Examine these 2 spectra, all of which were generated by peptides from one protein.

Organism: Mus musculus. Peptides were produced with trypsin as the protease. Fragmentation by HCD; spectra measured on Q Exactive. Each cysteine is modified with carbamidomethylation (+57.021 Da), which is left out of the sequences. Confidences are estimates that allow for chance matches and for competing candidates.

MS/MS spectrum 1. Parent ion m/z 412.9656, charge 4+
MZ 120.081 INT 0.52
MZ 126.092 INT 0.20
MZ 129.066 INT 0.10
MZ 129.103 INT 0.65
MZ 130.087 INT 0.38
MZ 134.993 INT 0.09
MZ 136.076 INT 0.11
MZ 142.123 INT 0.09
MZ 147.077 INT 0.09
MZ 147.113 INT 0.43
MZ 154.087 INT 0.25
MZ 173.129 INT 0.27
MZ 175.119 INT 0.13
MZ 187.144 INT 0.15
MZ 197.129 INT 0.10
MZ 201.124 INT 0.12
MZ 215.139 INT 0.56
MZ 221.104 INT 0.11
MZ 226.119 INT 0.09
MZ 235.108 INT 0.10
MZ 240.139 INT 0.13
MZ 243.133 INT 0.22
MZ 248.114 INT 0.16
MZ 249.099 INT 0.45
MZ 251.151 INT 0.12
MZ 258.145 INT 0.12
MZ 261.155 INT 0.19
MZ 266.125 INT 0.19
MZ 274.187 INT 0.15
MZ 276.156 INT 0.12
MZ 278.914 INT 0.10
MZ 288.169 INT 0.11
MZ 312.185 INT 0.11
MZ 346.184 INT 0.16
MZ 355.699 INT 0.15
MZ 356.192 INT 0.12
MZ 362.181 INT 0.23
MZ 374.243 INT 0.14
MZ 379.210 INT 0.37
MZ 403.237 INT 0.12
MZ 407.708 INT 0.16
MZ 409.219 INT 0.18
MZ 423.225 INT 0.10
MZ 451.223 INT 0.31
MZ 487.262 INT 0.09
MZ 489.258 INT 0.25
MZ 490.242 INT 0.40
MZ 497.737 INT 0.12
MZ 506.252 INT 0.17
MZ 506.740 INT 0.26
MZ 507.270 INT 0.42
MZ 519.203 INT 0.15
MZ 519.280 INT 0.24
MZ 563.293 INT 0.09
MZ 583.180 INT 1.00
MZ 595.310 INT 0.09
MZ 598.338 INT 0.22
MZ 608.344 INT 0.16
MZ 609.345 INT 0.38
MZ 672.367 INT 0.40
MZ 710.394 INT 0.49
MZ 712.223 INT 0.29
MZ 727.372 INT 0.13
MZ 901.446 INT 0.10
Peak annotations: 147.113 = y1 +K | 261.155 = y2 +N | 374.243 = y3 +L | 598.338 = y5 +SH | 727.372 = y6 +Q[+0.9840] | 243.133 = y6+++ | 407.708 = y7++ +S | 901.446 = y8 +S | 451.223 = y8++ | 266.125 = b2 +QH | 379.210 = b3 +L | 507.270 = b4 +Q | 129.103 = y1-H2O | 130.087 = y1-NH3 | 506.252 = y9-H2O++ | 506.740 = y9-NH3++ | 248.114 = b2-H2O | 249.099 = b2-NH3 | 362.181 = b3-NH3 | 489.258 = b4-H2O | 490.242 = b4-NH3 | 409.219 = b7-H2O++
Peptide call: QHLQIQSSQ[+0.9840]SHLNK, 99%

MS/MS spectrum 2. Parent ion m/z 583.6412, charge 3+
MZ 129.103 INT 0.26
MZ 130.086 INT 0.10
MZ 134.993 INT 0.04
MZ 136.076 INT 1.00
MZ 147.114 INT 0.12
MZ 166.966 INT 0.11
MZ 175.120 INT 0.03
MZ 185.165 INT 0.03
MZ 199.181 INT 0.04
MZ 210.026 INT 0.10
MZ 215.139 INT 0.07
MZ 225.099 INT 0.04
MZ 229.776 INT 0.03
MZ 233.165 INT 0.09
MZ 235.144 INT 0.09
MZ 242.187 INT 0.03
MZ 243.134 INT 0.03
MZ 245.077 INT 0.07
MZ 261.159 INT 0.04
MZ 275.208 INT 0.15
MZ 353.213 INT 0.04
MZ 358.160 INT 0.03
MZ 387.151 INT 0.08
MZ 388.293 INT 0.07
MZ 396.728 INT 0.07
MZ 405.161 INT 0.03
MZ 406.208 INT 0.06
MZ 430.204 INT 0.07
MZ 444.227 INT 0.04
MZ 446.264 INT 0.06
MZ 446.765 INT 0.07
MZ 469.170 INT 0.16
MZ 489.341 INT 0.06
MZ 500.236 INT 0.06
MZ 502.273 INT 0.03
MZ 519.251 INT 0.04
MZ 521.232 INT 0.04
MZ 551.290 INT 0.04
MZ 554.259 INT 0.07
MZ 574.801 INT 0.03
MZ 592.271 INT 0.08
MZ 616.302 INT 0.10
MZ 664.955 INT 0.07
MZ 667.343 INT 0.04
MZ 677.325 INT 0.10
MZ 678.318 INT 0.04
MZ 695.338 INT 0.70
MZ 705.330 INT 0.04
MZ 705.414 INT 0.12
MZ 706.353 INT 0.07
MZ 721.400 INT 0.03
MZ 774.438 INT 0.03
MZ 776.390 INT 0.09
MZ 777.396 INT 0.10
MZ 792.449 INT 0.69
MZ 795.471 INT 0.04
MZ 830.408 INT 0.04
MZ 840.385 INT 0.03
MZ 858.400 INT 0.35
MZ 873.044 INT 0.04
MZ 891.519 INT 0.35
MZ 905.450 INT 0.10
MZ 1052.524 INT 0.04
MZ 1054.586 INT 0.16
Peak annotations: 147.114 = y1 +K | 275.208 = y2 +K | 388.293 = y3 +I | 489.341 = y4 +T | 705.414 = y6 +SE | 353.213 = y6++ | 792.449 = y7 +S | 396.728 = y7++ | 891.519 = y8 +V | 446.264 = y8++ | 1054.586 = y9 +Y | 225.099 = b2 +HS | 469.170 = b4 +EN[+0.9840] | 695.338 = b6 +IL | 858.400 = b7 +Y | 129.103 = y1-H2O | 130.086 = y1-NH3 | 774.438 = y7-H2O | 677.325 = b6-H2O | 678.318 = b6-NH3 | 840.385 = b7-H2O | 667.343 = a6 | 830.408 = a7 | 215.139 = internal-TI | 242.187 = internal-IK | 245.077 = internal-EN[+0.9840] | 358.160 = internal-EN[+0.9840]I | 405.161 = internal-SSET | 136.076 = Imm-Y | 446.765 = y8++ 13C
Peptide call: HSEN[+0.9840]ILYVSSETIKK, 98%

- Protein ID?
  Glycine N-acyltransferase (Glyat, Q91XE0).

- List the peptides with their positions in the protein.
  QHLQIQSSQSHLNK (100-113), HSENILYVSSETIKK (128-142).

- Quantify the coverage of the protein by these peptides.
  29 out of 296 residues (10%).